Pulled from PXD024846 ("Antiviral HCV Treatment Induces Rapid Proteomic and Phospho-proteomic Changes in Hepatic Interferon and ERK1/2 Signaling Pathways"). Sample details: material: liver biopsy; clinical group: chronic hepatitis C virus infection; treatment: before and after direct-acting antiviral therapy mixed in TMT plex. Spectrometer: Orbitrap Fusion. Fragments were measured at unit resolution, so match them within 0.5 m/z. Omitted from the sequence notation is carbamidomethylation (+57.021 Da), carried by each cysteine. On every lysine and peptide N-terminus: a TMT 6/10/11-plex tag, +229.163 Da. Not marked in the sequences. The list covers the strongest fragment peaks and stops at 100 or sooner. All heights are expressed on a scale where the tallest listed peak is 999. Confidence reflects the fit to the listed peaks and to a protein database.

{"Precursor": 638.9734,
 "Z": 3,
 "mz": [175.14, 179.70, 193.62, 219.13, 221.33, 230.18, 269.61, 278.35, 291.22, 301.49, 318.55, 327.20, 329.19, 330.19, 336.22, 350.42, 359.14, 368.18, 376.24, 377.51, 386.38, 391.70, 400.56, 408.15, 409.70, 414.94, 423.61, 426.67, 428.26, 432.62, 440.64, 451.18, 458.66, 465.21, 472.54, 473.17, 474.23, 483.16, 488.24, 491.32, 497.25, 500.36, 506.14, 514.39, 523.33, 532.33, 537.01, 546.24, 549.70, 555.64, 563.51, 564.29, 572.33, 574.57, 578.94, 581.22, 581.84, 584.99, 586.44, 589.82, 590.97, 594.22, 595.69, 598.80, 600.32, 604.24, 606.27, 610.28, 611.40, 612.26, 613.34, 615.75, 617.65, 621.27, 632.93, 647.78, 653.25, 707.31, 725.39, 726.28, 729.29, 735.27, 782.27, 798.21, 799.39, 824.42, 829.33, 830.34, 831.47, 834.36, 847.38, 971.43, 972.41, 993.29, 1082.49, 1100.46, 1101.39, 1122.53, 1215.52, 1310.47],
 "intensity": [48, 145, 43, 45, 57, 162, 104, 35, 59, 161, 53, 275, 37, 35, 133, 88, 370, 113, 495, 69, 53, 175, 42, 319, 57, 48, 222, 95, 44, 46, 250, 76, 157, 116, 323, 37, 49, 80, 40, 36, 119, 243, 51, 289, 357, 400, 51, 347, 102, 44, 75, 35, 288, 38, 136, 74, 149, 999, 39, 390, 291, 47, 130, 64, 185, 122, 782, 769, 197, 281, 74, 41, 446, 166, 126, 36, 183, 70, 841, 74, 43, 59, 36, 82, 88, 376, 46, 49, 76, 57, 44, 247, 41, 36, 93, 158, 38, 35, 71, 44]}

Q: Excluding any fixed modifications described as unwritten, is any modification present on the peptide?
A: Yes, this peptide carries oxidation on M2 and phosphorylation on S3.

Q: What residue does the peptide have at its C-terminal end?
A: K, lysine.

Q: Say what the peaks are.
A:
376.24: y1 +K
523.33: y2 +F
610.28: y3 +S
725.39: y4 +D
824.42: y5 +V
971.43: y6 +F
1100.46: y7 +E
1215.52: y8 +D
386.38: b1 +R
193.62: b1 2+
408.15: b4 2+ +M(ox)S(ph)D
472.54: b5 2+ +E
546.24: b6 2+ +F
595.69: b7 2+ +V
653.25: b8 2+ +D
707.31: y4-H2O
1082.49: y7-H2O
798.21: b4-NH3
359.14: b4-H3PO4 2+
423.61: b5-H3PO4 2+
497.25: b6-H3PO4 2+
604.24: b8-H3PO4 2+
647.78: b9-H3PO4 2+
606.27: p-H3PO4 3+
632.93: p-H2O 3+
611.40: y3 13C
726.28: y4 13C
972.41: y6 13C
1101.39: y7 13C

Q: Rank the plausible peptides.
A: RM(ox)S(ph)DEFVDSFK
Certainty: very high, 99%
Not ruled out: none found

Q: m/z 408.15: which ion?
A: m/z 408.15 is labelled b4 2+, which refers to the first 4 residues (RMSD), charge 2+.

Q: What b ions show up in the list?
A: b1, b4, b5, b6, b7 and b8.

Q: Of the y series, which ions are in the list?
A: y1, y2, y3, y4, y5, y6, y7 and y8.